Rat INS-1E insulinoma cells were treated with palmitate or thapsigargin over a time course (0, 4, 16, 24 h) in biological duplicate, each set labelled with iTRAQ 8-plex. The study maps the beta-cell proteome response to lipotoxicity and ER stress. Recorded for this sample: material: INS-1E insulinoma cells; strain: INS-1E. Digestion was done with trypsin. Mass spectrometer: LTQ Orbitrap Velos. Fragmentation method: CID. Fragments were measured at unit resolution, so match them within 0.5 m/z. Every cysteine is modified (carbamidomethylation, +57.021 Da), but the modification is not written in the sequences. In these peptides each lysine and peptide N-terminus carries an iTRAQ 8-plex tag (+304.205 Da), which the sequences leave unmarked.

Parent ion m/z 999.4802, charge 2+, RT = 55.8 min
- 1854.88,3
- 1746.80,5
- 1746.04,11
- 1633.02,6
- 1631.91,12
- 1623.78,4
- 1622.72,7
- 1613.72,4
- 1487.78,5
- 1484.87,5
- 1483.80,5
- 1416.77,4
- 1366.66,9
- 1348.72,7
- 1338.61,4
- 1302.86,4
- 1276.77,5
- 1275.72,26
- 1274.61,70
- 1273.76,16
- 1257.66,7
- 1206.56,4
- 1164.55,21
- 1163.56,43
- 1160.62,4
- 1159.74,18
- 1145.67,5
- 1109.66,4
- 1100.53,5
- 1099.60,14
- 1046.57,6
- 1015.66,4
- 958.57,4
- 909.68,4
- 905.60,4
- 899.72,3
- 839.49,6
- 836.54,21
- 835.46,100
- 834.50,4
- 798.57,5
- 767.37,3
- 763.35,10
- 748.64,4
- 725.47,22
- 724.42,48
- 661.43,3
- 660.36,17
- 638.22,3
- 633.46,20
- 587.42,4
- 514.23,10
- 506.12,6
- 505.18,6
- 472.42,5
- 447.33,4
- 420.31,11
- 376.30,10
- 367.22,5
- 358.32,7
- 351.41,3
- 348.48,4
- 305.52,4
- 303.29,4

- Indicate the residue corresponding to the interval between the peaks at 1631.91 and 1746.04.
  A residue mass of 114.04, that of asparagine (N), matches the observed gap of 114.13.

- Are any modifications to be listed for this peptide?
  Yes. Present: oxidation on M13.

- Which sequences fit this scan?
  AAADSDPNLDPLM[Oxidation]NPH
Conf.: 0.98

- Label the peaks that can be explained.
  367.22 y3
514.23 y4
724.42 y6
839.49 y7
1163.56 y10
1622.72 y15
376.30 b1
447.33 b2
633.46 b4
835.46 b6
1046.57 b8
1159.74 b9
1274.61 b10
1631.91 b13
1746.04 b14
1145.67 y10-18
1348.72 y12-17
767.37 y14-18^2
1257.66 b10-17
725.47 y6 isotope
836.54 b6 isotope
1160.62 b9 isotope
1164.55 y10 isotope
1275.72 b10 isotope
1623.78 y15 isotope
1633.02 b13 isotope

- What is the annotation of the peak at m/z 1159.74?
  The signal at m/z 1159.74 is annotated b9: the first 9 residues (AAADSDPNL), charge 1+.

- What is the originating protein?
  Zinc finger protein-like 1 (Zfpl1, A6HZD4, Rattus norvegicus), residues 289 to 304.

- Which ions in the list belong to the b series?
  b1, b2, b4, b6, b8, b9, b10, b13 and b14.

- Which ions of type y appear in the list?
  y3, y4, y6, y7, y10 and y15.